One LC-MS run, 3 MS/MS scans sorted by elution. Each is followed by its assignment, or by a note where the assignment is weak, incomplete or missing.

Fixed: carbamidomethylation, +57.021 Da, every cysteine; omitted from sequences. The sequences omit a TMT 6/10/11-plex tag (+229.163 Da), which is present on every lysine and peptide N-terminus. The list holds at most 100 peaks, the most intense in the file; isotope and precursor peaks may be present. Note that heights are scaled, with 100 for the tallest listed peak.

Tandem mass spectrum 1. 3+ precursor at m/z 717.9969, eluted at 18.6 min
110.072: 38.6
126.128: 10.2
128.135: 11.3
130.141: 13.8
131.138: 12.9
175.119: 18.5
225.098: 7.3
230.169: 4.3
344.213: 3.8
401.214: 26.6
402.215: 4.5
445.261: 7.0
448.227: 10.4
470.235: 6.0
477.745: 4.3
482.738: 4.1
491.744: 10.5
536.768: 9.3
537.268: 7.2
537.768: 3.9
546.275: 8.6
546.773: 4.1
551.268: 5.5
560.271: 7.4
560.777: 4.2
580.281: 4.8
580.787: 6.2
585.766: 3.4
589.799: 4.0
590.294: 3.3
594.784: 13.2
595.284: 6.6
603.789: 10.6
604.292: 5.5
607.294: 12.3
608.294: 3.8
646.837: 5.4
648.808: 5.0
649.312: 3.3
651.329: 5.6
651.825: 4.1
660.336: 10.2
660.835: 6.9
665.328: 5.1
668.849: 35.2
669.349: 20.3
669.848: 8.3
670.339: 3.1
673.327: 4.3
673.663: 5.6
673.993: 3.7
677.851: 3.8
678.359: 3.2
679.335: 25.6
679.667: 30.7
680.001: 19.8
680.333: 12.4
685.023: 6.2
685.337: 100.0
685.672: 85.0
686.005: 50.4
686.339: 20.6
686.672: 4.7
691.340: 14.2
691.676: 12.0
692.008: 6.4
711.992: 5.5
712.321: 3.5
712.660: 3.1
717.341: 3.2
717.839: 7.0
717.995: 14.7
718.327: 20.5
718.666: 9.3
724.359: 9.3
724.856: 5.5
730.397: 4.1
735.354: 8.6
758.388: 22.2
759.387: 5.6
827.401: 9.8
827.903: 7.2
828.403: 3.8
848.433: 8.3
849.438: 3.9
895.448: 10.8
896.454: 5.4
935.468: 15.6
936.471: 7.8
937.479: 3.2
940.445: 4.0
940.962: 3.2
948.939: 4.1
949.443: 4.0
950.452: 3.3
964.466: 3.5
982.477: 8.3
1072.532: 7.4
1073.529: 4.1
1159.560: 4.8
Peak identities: 175.119 y1 +R, 401.214 y3 +PE, 344.213 b1 +N, 445.261 b2 +T, 470.235 y4-H3PO4, 607.294 y5-H3PO4, 735.354 y6-H3PO4, 848.433 y7-H3PO4, 935.468 y8-H3PO4, 1072.532 y9-H3PO4, 536.768 y9-H3PO4(2+), 1159.560 y10-H3PO4, 580.281 y10-H3PO4(2+), 648.808 y11-H3PO4(2+), 964.466 b7-NH3, 482.738 b7-NH3(2+), 551.268 b8-NH3(2+), 594.784 b9-NH3(2+), 651.329 b10-NH3(2+), 711.992 precursor-NH3(3+), 110.072 imm(H), 230.169 whole tag, 126.128 reporter ion, 128.135 reporter ion, 130.141 reporter ion, 131.138 reporter ion, 402.215 y3 13C, 537.268 y9-H3PO4(2+) 13C, 537.768 y9-H3PO4(2+) 13C2, 580.787 y10-H3PO4(2+) 13C, 595.284 b9-NH3(2+) 13C, 608.294 y5-H3PO4 13C, 649.312 y11-H3PO4(2+) 13C, 651.825 b10-NH3(2+) 13C, 712.321 precursor-NH3(3+) 13C, 712.660 precursor-NH3(3+) 13C2, 849.438 y7-H3PO4 13C, 936.471 y8-H3PO4 13C, 937.479 y8-H3PO4 13C2, 1073.529 y9-H3PO4 13C
Best hit: NTPSQHSHSIQHS(ph)PER as its M+1 isotope
Est. probability: 80%

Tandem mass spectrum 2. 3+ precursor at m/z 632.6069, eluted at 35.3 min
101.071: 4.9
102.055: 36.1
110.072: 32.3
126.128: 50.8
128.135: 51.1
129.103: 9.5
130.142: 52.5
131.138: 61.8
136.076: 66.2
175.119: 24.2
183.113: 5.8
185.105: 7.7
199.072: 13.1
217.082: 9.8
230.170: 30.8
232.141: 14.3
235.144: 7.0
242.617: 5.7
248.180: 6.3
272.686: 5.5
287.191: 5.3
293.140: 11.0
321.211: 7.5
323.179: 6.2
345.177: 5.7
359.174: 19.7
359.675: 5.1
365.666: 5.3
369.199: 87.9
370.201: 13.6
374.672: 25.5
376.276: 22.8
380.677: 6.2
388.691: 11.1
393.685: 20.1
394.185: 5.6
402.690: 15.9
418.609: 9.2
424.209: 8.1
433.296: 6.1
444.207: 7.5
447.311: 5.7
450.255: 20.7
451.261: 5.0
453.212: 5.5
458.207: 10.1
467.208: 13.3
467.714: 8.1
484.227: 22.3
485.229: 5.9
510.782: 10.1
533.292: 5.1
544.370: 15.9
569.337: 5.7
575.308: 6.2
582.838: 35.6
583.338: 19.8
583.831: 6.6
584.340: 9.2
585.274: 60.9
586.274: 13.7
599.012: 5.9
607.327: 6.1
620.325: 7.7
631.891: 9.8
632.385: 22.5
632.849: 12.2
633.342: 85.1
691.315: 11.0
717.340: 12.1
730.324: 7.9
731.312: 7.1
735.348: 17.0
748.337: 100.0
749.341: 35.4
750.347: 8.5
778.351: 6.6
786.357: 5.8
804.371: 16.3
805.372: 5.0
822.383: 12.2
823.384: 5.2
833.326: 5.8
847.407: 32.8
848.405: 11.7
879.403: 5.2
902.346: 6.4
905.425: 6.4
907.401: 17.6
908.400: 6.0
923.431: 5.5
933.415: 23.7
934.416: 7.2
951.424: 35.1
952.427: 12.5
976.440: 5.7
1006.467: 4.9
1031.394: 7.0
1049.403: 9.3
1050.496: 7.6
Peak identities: 175.119 y1 +R, 232.141 y2 +G, 369.199 y3 +H, 185.105 y3(2+), 484.227 y4 +D, 242.617 y4(2+), 585.274 y5 +T, 293.140 y5(2+), 748.337 y6 +Y, 374.672 y6(2+), 847.407 y7 +V, 424.209 y7(2+), 976.440 y8 +E, 287.191 b1 +G, 450.255 b2 +Y, 833.326 b5 +TS(ph)D, 1049.403 b7 +SE, 730.324 y6-H2O, 731.312 y6-NH3, 365.666 y6-H2O(2+), 533.292 b3-H2O, 620.325 b4-H3PO4, 735.348 b5-H3PO4, 822.383 b6-H3PO4, 902.346 b6-H2O, 951.424 b7-H3PO4, 1031.394 b7-H2O, 1050.496 b8-H3PO4, 199.072 int. SE-H2O, 217.082 int. SE, 102.055 imm(E), 110.072 imm(H), 136.076 imm(Y), 230.170 whole tag, 126.128 reporter ion, 128.135 reporter ion, 130.142 reporter ion, 131.138 reporter ion, 370.201 y3 13C, 451.261 b2 13C, 485.229 y4 13C, 586.274 y5 13C, 749.341 y6 13C, 750.347 y6 13C2, 823.384 b6-H3PO4 13C, 848.405 y7 13C, 952.427 b7-H3PO4 13C
Best hit: GYTS(ph)DSEVYTDHGR
Est. probability: 95%
Monoisotopic mass: 1894.7937 Da
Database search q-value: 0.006
Protein's organism: Mus musculus

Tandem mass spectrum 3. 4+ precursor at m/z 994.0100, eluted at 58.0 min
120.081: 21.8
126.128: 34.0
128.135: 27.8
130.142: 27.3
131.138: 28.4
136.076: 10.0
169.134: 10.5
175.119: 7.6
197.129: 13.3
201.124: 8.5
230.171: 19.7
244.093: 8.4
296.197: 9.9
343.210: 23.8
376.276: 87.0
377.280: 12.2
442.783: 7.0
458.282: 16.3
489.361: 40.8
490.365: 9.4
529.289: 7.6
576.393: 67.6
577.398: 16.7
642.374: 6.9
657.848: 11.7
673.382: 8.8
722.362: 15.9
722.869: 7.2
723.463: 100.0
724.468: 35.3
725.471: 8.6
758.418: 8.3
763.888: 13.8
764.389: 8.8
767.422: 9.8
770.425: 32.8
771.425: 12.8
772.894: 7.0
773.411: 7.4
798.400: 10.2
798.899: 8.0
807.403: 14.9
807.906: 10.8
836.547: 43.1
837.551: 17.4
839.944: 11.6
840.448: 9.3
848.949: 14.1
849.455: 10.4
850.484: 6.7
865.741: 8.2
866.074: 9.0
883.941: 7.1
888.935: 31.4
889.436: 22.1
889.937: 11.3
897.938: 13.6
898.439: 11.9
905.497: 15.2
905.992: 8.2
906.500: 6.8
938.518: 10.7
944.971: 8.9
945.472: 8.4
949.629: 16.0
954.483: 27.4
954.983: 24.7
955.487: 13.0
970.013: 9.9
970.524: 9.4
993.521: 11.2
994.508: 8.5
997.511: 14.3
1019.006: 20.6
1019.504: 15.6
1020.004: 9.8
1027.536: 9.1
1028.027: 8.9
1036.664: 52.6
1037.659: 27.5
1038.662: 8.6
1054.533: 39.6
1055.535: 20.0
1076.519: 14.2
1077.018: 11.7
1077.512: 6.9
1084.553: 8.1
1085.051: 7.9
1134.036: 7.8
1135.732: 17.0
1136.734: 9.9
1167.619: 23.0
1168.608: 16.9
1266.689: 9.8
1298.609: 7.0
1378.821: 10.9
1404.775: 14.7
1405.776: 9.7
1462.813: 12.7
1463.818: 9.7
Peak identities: 376.276 y1 +K, 489.361 y2 +L, 576.393 y3 +S, 723.463 y4 +F, 836.547 y5 +I, 949.629 y6 +L, 1036.664 y7 +S, 1135.732 y8 +V, 1378.821 y11 +N(deam)GA, 657.848 b7(2+), 772.894 b9(2+) +ET, 897.938 b11(2+) +SY, 954.483 b12(2+) +I, 1019.006 b13(2+) +E, 1076.519 b14(2+) +D, 850.484 b3-NH3, 442.783 b4-H3PO4(2+), 673.382 b8-H3PO4(2+), 763.888 b9-H2O(2+), 767.422 b10-H3PO4(2+), 807.403 b10-H2O(2+), 848.949 b11-H3PO4(2+), 888.935 b11-H2O(2+), 905.497 b12-H3PO4(2+), 970.013 b13-H3PO4(2+), 1027.536 b14-H3PO4(2+), 1084.553 b15-H3PO4(2+), 201.124 int. SL, 244.093 int. QN(deam), 120.081 imm(F), 136.076 imm(Y), 230.171 whole tag, 126.128 reporter ion, 128.135 reporter ion, 130.142 reporter ion, 131.138 reporter ion, 377.280 y1 13C, 490.365 y2 13C, 577.398 y3 13C, 724.468 y4 13C, 725.471 y4 13C2, 764.389 b9-H2O(2+) 13C, 807.906 b10-H2O(2+) 13C, 837.551 y5 13C, 849.455 b11-H3PO4(2+) 13C, 889.436 b11-H2O(2+) 13C, 889.937 b11-H2O(2+) 13C2, 898.439 b11(2+) 13C, 905.992 b12-H3PO4(2+) 13C, 906.500 b12-H3PO4(2+) 13C2, 954.983 b12(2+) 13C, 955.487 b12(2+) 13C2, 1019.504 b13(2+) 13C, 1020.004 b13(2+) 13C2, 1037.659 y7 13C, 1038.662 y7 13C2, 1077.018 b14(2+) 13C, 1077.512 b14(2+) 13C2, 1085.051 b15-H3PO4(2+) 13C, 1136.734 y8 13C
Best hit: KLS(ph)DFGQETSYIEDNSNQN(deam)GAVSLIFSLK
Est. probability: 75%
Alternative assignments: KLS(ph)DFGQETSYIEDNSNQNGAVSLIFSLK as its M+1 isotope, probability 10%
A deamidated peptide is hard to tell from a heavier isotope of the unmodified one.
Protein's organism: Mus musculus

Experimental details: The sample analysed here came from Mus musculus. The study maps protein phosphorylation in mouse liver at day 5 after partial hepatectomy, the termination phase of liver regeneration. It compares this with control liver. Samples were TMT-labelled and pooled, fractionated by high-pH reverse-phase chromatography, and phosphopeptides were enriched before LC-MS/MS. Recorded for this sample: material: liver; extract: phosphopeptides (IMAC enrichment). Protein digestion was performed with trypsin. The spectra come from Q Exactive Plus, and fragmentation was by HCD.